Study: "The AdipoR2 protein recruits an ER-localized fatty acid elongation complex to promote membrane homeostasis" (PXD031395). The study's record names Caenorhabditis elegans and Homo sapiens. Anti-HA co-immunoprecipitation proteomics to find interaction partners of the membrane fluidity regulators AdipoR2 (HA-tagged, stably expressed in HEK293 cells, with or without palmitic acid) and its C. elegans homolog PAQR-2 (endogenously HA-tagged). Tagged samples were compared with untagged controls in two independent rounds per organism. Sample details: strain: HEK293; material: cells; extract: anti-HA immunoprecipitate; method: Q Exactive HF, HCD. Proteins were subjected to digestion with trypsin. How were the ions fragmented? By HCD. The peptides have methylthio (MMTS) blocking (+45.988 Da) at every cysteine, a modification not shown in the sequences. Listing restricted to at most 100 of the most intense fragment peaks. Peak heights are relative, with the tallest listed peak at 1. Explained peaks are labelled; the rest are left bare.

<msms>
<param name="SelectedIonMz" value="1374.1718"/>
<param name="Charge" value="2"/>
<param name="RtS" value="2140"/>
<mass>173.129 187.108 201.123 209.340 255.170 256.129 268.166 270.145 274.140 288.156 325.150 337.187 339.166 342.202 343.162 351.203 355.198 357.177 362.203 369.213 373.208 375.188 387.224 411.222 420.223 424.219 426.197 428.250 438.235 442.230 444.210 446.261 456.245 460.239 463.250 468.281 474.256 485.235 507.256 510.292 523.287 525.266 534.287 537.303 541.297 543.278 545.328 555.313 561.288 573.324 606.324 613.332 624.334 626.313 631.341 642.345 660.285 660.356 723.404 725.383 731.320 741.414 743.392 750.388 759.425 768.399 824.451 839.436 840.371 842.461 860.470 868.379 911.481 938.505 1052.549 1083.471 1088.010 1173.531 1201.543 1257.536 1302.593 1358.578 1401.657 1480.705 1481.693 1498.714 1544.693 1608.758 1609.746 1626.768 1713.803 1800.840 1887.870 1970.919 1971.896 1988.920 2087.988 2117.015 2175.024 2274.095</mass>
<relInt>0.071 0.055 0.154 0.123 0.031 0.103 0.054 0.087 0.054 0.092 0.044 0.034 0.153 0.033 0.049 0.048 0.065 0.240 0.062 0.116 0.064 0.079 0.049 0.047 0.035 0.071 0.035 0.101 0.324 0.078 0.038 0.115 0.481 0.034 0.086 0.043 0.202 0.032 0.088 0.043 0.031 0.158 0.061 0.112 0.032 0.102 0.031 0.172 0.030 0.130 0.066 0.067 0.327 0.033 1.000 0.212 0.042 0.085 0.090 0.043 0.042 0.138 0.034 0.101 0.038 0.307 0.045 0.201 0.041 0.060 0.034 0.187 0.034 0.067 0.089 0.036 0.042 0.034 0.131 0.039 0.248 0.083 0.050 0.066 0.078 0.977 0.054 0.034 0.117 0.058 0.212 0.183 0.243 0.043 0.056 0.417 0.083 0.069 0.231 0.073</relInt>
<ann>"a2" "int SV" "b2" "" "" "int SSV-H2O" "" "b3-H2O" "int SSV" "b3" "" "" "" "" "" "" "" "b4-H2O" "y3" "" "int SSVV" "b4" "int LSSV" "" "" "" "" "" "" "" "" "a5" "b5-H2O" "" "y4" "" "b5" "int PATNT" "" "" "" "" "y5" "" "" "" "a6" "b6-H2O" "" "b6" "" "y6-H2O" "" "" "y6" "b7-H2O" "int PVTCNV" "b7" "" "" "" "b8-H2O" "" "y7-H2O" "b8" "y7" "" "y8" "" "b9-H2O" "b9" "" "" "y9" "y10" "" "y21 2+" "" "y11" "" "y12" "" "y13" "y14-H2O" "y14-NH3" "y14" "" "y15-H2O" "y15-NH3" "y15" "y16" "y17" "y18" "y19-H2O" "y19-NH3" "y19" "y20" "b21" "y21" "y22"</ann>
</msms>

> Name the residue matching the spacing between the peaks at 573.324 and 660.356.
Gap 87.032: serine (S), residue mass 87.032.

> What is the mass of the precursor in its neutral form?
Computed: 2746.329 Da. Method: (m/z − 1.00728) × 2.

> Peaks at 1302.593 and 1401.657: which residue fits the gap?
The step is 99.064; valine (V) has residue mass 99.068 and matches it.

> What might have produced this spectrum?
1. SLSSVVSVTSSSQPVTCNVAHPATNTK | high

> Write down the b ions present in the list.
b2, b3, b4, b5, b6, b7, b8, b9 and b21.

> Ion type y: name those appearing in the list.
y3, y4, y5, y6, y7, y8, y9, y10, y11, y12, y13, y14, y15, y16, y17, y18, y19, y20, y21 and y22.

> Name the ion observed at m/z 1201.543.
m/z: 1201.543 | Ion: y11 | Description: the last 11 residues (CNVAHPATNTK), charge 1+

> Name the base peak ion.
Assignment for m/z 631.341: y6, i.e. the last 6 residues (PATNTK), charge 1+.